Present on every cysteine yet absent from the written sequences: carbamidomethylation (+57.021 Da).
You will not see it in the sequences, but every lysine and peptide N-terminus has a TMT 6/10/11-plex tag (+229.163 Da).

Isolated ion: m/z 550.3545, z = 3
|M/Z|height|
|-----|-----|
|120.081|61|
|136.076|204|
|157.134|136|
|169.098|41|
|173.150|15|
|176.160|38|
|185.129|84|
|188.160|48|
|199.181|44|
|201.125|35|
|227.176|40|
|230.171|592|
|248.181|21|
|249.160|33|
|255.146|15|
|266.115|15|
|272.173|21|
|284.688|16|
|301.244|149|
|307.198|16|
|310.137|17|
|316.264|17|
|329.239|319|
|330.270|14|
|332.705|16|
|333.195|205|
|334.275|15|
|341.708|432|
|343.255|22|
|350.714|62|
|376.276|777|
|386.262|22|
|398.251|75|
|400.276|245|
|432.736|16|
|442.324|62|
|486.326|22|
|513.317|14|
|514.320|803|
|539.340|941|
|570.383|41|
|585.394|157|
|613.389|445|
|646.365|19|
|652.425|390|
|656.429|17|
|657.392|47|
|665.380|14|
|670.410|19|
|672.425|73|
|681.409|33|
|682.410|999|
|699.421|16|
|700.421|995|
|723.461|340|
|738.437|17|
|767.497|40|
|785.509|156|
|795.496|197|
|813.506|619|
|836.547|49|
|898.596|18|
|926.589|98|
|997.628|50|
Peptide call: VANVSLLALYK
Certainty: 99%
Lower-ranked matches: none in contention
Monoisotopic mass: 1648.0329 Da
Matched intensity: 85%
Bond coverage: 10 of 10
Protein: Small ribosomal subunit protein uS12 (Rps23, P62267)
Protein's organism: Mus musculus
Order not fixed by the main ion series: none
Peaks accounted for: 136.076 imm Y; 157.134 int(LA-CO); 185.129 int(LA); 199.181 int(LL-CO); 201.125 int(SL); 227.176 int(LL); 230.171 tag ion; 301.244 a1; 329.239 b1; 376.276 y1; 400.276 b2; 486.326 a3; 514.320 b3; 539.340 y2; 585.394 a4; 613.389 b4; 652.425 y3; 672.425 a5; 682.410 b5-H2O; 700.421 b5; 723.461 y4; 785.509 a6; 795.496 b6-H2O; 813.506 b6; 836.547 y5; 898.596 a7; 926.589 b7; 997.628 b8

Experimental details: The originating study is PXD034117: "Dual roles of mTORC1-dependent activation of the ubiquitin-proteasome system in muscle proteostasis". The specimen is from Mus musculus. Experimental condition: material: skeletal muscle. Protease used: trypsin. Instrument: Q Exactive HF.